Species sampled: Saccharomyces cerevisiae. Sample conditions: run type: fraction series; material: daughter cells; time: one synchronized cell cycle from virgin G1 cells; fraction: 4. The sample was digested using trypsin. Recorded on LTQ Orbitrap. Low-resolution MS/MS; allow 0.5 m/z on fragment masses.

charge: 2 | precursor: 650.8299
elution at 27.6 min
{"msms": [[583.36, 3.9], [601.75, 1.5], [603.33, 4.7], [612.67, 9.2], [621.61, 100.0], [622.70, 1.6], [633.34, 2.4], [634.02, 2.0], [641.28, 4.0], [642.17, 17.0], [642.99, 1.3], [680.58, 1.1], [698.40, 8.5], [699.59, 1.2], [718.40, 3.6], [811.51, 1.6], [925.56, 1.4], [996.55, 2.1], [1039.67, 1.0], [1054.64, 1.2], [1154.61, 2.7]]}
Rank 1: RPTIDDINNDK
Confidence: 99%
Modified residues: none
Molecular formula: C53H89N17O21
Calculated monoisotopic mass: 1299.6419 Da
Precursor error: +2.6 ppm
Share of listed intensity explained: 27%
Bond coverage: 6 of 10
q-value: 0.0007
Species: Saccharomyces cerevisiae
Neutral mass: 1299.645 Da
Order not shown by the fragments: R1-D5
Annotation: {"583.36": "b5+", "603.33": "y5+", "642.17": "p-H2O++", "698.40": "b6+", "699.59": "b6+ isotope", "718.40": "y6+", "811.51": "b7+", "925.56": "b8+", "1039.67": "b9+", "1154.61": "b10+"}